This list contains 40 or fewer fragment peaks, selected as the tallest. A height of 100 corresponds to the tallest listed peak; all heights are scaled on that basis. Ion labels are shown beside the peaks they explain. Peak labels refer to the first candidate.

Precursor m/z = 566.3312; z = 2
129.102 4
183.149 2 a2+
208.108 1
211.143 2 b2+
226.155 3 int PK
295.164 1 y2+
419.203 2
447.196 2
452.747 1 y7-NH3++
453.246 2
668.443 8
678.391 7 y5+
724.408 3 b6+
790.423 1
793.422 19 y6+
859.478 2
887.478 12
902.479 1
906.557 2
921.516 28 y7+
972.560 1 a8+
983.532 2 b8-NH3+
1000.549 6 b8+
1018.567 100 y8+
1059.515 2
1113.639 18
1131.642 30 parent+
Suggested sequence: IPKDNRLYL (0.99)
Modifications: none
Chemical formula: C52H86N14O14
Theoretical neutral mass: 1130.6448 Da
Precursor error: +2.7 ppm
Explained intensity: 78%
Backbone bonds with an ion: 7 of 8
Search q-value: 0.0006
Neutral mass: 1130.648 Da

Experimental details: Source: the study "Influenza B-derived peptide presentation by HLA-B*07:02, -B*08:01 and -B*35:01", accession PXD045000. Source organism: Homo sapiens. The study identifies influenza B virus peptides presented by HLA-B*07:02, -B*08:01 and -B*35:01, using C1R B-lymphoblastoid cells transfected with each allele, infected with influenza B or left uninfected, and profiling HLA class I immunopeptidomes. This deposit holds the uninfected C1R.B*07:02 and C1R.B*35:01 samples, each split into 9 peptide fraction pools. The sample: strain: C1R.B*07:02; material: B-lymphoblastoid cells; genotype: transfected with HLA-B*07:02; treatment: uninfected; extract: HLA class I peptides immunopurified with W6/32 antibody; fraction: pool 8. These are peptides measured without any protease digest. Recorded on Q Exactive.